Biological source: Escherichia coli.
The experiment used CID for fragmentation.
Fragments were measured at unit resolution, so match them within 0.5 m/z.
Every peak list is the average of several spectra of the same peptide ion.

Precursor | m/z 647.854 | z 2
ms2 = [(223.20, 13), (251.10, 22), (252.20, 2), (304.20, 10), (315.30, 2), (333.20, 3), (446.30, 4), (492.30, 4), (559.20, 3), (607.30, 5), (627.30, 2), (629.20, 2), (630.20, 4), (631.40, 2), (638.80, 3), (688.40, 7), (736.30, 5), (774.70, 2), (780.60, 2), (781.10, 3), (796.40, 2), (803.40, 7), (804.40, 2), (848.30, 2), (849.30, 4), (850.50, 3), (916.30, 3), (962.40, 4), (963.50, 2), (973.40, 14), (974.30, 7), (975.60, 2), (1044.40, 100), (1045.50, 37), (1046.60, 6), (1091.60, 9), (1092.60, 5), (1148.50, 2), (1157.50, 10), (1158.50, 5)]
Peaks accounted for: y3 333.20, y4 446.30, y5 559.20, y6 688.40, y7 803.40, y8 916.30, y9 973.40, y10 1044.40, y11 1157.50, b2 251.10, b5 492.30, b6 607.30, b7 736.30, b8 849.30, b9 962.40, b10 1091.60, b11 1148.50, b3-H2O 304.20, a2 223.20, parent-H2O(2+) 638.80, y7 isotope 804.40, b9 isotope 963.50, y9 isotope 974.30, y10 isotope 1045.50, b10 isotope 1092.60, y11 isotope 1158.50
Candidate: HIAGIDEILEGK
Confidence in the match: confident
Alternative assignments: none
Elemental formula: C57H95N15O19
Bonds covered: 11 of 11
Order not shown by the fragments: none